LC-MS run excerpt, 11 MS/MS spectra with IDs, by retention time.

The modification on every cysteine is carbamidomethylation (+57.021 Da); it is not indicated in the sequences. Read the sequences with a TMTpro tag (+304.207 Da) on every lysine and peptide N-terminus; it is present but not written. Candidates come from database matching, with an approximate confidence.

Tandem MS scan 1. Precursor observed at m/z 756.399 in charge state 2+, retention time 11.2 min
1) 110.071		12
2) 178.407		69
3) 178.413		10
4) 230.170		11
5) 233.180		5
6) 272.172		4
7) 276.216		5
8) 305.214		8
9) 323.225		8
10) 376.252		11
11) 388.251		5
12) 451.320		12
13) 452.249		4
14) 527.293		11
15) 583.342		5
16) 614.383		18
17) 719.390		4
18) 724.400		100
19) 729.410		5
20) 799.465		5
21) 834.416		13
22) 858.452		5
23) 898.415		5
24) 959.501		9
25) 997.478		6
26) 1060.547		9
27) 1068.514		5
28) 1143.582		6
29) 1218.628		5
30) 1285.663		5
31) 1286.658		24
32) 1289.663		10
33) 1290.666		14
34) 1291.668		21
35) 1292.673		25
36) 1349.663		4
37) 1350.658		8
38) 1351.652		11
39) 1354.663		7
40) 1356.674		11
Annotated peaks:
451.320  y1 +K
614.383  y2 +Y
729.410  y3 +D
858.452  y4 +E
959.501  y5 +T
1060.547  y6 +T
452.249  b1 +M[Oxidation]
898.415  b5
719.390  b4-CH4SO
834.416  b5-CH4SO
997.478  b6-CH4SO
724.400  prec-CH4SO++
305.214  cleaved tag
Assignment: M[Oxidation]TTEDYK
Reliability: very likely, 90%
Monoisotopic mass: 1510.7834 Da | Bonds covered: 6 of 6 | From protein: Zinc finger protein 185 (ZNF185, O15231) | Residues the ladder does not order: none

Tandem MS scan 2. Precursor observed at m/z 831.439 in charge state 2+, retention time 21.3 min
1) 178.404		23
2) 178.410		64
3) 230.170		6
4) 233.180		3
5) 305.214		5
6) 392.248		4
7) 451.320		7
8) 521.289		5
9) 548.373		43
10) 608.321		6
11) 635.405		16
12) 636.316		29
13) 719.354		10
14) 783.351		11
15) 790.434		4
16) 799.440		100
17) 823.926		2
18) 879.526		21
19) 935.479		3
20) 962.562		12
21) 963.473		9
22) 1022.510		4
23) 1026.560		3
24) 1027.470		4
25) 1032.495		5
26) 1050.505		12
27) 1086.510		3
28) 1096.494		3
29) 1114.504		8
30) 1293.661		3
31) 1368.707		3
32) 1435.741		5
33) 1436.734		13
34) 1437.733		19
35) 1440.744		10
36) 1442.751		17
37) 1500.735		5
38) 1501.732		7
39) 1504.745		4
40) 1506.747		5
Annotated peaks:
451.320  y1 +K
548.373  y2 +P
635.405  y3 +S
879.526  y5 +PF
1026.560  y6 +M[Oxidation]
392.248  b1 +S
521.289  b2 +E
636.316  b3 +D
783.351  b4 +M[Oxidation]
1027.470  b6 +PF
1114.504  b7 +S
962.562  y6-CH4SO
719.354  b4-CH4SO
963.473  b6-CH4SO
1050.505  b7-CH4SO
1096.494  b7-H2O
608.321  a3
1086.510  a7
799.440  prec-CH4SO++
305.214  cleaved tag
Assignment: SEDM[Oxidation]PFSPK
Reliability: near certain, 99%
Monoisotopic mass: 1660.8628 Da | Bonds covered: 7 of 8 | From protein: TP53-binding protein 1 (TP53BP1, Q12888) | Residues the ladder does not order: P5-F6

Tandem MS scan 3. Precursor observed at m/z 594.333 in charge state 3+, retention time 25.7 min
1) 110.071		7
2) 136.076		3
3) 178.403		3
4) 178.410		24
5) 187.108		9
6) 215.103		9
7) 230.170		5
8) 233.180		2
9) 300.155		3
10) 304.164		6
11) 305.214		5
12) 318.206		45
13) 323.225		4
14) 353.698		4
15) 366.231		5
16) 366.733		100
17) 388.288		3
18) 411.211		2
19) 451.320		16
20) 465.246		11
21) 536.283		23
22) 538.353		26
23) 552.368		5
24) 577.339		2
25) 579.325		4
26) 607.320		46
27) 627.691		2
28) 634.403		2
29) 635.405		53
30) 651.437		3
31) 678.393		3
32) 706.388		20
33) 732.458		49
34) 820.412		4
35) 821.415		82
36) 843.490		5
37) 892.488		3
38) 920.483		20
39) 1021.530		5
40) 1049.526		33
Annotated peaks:
451.320  y1 +K
538.353  y2 +S
635.405  y3 +P
318.206  y3++
732.458  y4 +P
366.733  y4++
465.246  b1 +C
536.283  b2 +A
607.320  b3 +A
706.388  b4 +V
821.415  b5 +D
920.483  b6 +V
1049.526  b7 +E
843.490  y5-H2O
579.325  a3
678.393  a4
892.488  a6
1021.530  a7
187.108  internal-VD-CO
215.103  internal-VD
305.214  cleaved tag
Assignment: CAAVDVEPPSK
Reliability: near certain, 99%
Monoisotopic mass: 1779.9686 Da | Bonds covered: 10 of 10 | From protein: Spliceosome associated factor 3, U4/U6 recycling protein (SART3, Q15020) | Residues the ladder does not order: none

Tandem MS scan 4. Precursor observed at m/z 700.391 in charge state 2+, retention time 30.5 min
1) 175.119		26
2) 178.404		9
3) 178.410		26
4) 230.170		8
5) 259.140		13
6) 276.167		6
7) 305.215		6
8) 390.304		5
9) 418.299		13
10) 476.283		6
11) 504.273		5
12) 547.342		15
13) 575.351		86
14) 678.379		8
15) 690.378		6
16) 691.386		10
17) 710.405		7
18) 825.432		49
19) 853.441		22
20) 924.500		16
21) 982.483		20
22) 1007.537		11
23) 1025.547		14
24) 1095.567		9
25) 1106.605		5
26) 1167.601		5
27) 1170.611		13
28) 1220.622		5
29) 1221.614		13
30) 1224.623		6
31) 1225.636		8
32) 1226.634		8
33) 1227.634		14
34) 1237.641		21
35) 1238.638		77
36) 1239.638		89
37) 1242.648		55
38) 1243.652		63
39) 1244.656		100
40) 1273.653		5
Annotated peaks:
175.119  y1 +R
276.167  y2 +T
476.283  y4 +TV
575.351  y5 +V
690.378  y6 +D
853.441  y7 +Y
982.483  y8 +E
418.299  b1 +L
547.342  b2 +E
710.405  b3 +Y
825.432  b4 +D
924.500  b5 +V
1025.547  b6 +T
259.140  y2-NH3
1007.537  b6-H2O
1106.605  b7-H2O
390.304  a1
691.386  prec-H2O++
305.215  cleaved tag
Assignment: LEYDVTVTR
Reliability: near certain, 99%
Monoisotopic mass: 1398.7679 Da | Bonds covered: 8 of 8 | From protein: Pleckstrin homology domain-containing family A member 5 (PLEKHA5, Q9HAU0) | Residues the ladder does not order: none

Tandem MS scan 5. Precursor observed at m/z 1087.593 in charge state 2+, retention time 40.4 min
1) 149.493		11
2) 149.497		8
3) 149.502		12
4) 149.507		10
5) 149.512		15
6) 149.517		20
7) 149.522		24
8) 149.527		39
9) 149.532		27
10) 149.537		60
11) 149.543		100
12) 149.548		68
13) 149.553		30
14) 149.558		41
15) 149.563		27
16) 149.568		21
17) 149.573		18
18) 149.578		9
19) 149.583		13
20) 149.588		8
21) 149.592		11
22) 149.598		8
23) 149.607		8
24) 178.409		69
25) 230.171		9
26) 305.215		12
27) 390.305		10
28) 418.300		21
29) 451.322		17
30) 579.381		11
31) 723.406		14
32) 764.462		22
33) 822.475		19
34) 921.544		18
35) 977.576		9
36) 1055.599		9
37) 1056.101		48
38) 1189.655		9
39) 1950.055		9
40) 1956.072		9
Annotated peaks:
451.322  y1 +K
579.381  y2 +Q
764.462  y4 +GQ
977.576  y6 +NV
418.300  b1 +I
723.406  b4 +SSM
822.475  b5 +V
921.544  b6 +V
1189.655  y8-CH4SO
390.305  a1
1055.599  prec-CH4SO++
305.215  cleaved tag
Assignment: ISSMVVM[Oxidation]ENVGQQK
Reliability: near certain, 99%
Monoisotopic mass: 2173.1732 Da | Bonds covered: 8 of 13 | From protein: ATP-dependent DNA helicase Q1 (RECQL, P46063) | Residues the ladder does not order: S2-M4, M7-E8, N9-V10, G11-Q12

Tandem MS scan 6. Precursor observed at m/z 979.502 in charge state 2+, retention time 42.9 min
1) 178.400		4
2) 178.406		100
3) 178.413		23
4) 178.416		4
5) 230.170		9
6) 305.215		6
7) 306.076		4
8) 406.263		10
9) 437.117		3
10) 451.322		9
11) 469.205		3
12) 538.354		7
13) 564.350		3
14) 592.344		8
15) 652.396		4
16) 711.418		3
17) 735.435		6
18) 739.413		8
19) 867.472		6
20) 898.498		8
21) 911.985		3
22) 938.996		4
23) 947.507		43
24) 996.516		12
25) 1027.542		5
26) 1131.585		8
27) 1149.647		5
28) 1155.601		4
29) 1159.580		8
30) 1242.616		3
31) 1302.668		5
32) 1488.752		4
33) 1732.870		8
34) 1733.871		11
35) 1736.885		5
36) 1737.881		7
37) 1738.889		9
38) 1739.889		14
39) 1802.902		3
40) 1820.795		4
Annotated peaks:
451.322  y1 +K
538.354  y2 +S
652.396  y3 +N
406.263  b1 +T
592.344  b2 +W
739.413  b3 +F
867.472  b4 +Q
996.516  b5 +E
1159.580  b6 +Y
735.435  y4-CH4SO
898.498  y5-CH4SO
1027.542  y6-CH4SO
1155.601  y7-CH4SO
1302.668  y8-CH4SO
1488.752  y9-CH4SO
1242.616  b7-CH4SO
564.350  a2
711.418  a3
1131.585  a6
947.507  prec-CH4SO++
305.215  cleaved tag
Assignment: TWFQEYM[Oxidation]NSK
Reliability: near certain, 99%
Monoisotopic mass: 1956.9901 Da | Bonds covered: 9 of 9 | From protein: Nuclear pore complex protein Nup93 (NUP93, Q8N1F7) | Residues the ladder does not order: none

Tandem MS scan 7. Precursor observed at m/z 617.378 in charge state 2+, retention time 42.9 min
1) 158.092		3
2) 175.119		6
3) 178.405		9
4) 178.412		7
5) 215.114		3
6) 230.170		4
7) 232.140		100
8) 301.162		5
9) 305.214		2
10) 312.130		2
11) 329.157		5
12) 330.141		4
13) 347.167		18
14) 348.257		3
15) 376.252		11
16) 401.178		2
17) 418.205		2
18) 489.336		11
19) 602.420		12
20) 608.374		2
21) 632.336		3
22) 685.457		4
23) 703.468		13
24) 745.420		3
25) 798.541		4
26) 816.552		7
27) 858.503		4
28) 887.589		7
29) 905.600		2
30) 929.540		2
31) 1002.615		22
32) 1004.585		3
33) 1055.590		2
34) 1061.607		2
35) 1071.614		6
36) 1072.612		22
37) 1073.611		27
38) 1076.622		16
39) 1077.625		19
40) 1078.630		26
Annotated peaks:
175.119  y1 +R
232.140  y2 +G
347.167  y3 +D
418.205  y4 +A
632.336  y6 +TL
745.420  y7 +L
858.503  y8 +L
376.252  b1 +A
489.336  b2 +L
602.420  b3 +L
703.468  b4 +T
816.552  b5 +L
887.589  b6 +A
1002.615  b7 +D
158.092  y1-NH3
215.114  y2-NH3
329.157  y3-H2O
330.141  y3-NH3
401.178  y4-NH3
685.457  b4-H2O
798.541  b5-H2O
348.257  a1
608.374  prec-H2O++
305.214  cleaved tag
Assignment: ALLTLADGR
Reliability: near certain, 99%
Monoisotopic mass: 1232.7413 Da | Bonds covered: 8 of 8 | From protein: Annexin A3 (ANXA3, P12429) | Residues the ladder does not order: none

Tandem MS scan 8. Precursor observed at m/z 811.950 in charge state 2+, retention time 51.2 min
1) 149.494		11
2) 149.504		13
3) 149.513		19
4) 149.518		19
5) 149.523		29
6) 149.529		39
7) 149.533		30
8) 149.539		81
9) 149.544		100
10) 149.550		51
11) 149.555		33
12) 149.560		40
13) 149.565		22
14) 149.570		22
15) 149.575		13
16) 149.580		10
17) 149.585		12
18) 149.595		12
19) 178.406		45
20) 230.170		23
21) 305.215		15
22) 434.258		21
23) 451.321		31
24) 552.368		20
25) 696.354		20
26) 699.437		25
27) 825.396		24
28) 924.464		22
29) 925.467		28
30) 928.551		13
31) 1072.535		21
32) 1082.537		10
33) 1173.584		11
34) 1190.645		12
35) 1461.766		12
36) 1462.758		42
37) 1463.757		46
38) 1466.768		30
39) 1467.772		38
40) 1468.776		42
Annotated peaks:
451.321  y1 +K
552.368  y2 +T
699.437  y3 +F
434.258  b1 +E
696.354  b3 +FD
825.396  b4 +E
924.464  b5 +V
305.215  cleaved tag
Assignment: EFDEVFTK
Reliability: very likely, 90%
Monoisotopic mass: 1621.8849 Da | Bonds covered: 6 of 7 | From protein: Coiled-coil domain-containing protein 117 (CCDC117, Q8IWD4) | Residues the ladder does not order: F2-D3

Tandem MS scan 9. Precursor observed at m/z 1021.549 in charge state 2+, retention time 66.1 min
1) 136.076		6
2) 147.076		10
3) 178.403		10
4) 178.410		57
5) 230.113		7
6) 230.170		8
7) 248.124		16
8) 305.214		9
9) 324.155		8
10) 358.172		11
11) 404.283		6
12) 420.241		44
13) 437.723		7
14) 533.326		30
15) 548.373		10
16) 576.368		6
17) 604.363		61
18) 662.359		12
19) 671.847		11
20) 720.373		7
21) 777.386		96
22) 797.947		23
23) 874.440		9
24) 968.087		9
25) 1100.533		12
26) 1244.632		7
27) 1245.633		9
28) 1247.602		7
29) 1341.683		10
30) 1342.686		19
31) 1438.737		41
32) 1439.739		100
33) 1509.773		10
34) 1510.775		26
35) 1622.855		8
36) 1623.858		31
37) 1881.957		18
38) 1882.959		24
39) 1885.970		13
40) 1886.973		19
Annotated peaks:
1244.632  y10
1341.683  y11 +P
1438.737  y12 +P
1509.773  y13 +A
1622.855  y14 +I
420.241  b1 +D
533.326  b2 +I
604.363  b3 +A
576.368  a3
324.155  internal-PPE
305.214  cleaved tag
1245.633  y10 isotope
Assignment: DIAPPPEECLQLLSR
Reliability: very likely, 90%
Monoisotopic mass: 2041.0839 Da | Bonds covered: 5 of 14 | From protein: Nuclear pore complex protein Nup88 (NUP88, Q99567) | Residues the ladder does not order: P6-R15

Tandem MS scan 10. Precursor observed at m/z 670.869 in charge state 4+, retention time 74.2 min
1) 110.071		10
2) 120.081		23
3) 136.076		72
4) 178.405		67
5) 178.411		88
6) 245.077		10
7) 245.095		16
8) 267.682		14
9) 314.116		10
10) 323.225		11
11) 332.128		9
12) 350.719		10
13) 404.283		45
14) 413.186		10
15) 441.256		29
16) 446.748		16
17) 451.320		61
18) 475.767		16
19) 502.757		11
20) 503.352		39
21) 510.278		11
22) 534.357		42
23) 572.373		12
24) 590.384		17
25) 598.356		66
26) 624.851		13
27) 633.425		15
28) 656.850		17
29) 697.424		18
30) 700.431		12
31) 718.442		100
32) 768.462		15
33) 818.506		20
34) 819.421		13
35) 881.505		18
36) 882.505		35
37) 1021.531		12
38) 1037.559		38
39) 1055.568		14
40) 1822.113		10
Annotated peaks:
451.320  y1 +K
598.356  y2 +M[Oxidation]
697.424  y3 +V
768.462  y4 +A
882.505  y5 +N
656.850  y9++
404.283  b1 +V
503.352  b2 +V
590.384  b3 +S
718.442  b4 +Q
881.505  b5 +Y
1055.568  b7 +SS
534.357  y2-CH4SO
633.425  y3-CH4SO
818.506  y5-CH4SO
624.851  y9-CH4SO++
572.373  b3-H2O
700.431  b4-H2O
1037.559  b7-H2O
245.095  internal-PM[Oxidation]
314.116  internal-SPM[Oxidation]-H2O
332.128  internal-SPM[Oxidation]
136.076  imm Y
Assignment: VVSQYSSLLSPM[Oxidation]SVNAVM[Oxidation]K
Reliability: near certain, 99%
Monoisotopic mass: 2679.4473 Da | Bonds covered: 12 of 18 | From protein: T-complex protein 1 subunit delta (CCT4, P50991) | Residues the ladder does not order: L8-S10, P11-V14

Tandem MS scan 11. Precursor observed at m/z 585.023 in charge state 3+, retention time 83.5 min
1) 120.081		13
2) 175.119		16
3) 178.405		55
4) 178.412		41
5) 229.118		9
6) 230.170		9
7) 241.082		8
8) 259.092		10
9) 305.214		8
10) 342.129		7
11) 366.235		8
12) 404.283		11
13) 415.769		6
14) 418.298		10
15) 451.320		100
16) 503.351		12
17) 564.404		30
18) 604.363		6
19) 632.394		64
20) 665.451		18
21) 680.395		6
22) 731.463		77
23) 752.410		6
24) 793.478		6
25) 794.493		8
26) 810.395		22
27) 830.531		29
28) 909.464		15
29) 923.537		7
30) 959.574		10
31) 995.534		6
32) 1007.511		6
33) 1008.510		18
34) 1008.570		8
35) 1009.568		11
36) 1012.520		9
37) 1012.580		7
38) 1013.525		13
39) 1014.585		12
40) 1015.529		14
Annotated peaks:
451.320  y1 +K
564.404  y2 +I
665.451  y3 +T
794.493  y4 +E
923.537  y5 +E
404.283  b1 +V
503.351  b2 +V
632.394  b3 +E
731.463  b4 +V
830.531  b5 +V
959.574  b6 +E
229.118  internal-VE
241.082  internal-EE-H2O
259.092  internal-EE
305.214  cleaved tag
Assignment: VVEVVEETIK
Reliability: near certain, 99%
Monoisotopic mass: 1752.0530 Da | Bonds covered: 9 of 9 | From protein: Threonylcarbamoyladenosine tRNA methylthiotransferase (CDKAL1, Q5VV42) | Residues the ladder does not order: none

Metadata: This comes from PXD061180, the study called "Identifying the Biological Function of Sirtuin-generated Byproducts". The biological source of the sample is Homo sapiens. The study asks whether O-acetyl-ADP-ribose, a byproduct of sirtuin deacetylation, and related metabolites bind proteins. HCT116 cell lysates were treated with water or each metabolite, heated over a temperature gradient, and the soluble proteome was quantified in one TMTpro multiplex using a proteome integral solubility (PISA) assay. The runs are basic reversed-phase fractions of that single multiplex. HCT116 NP-40 lysates treated 30 min with 1 mM metabolite or water, heated 48-58 °C, soluble fraction pooled, SP3 trypsin/LysC digestion, TMTpro labelling, basic RP fractionation (12 fractions), nanoLC-MS/MS on Orbitrap Fusion Lumos, HCD MS2. The sample: strain: HCT116; material: cell lysate; extract: soluble fraction after 48-58 °C heat gradient; multiplexed treatments: water control, O-acetyl-ADP-ribose, ADP-ribose, nicotinamide, NAD, AMP (1 mM each). Digestion was done with trypsin. The spectra come from Orbitrap Fusion Lumos, and fragmentation was by HCD.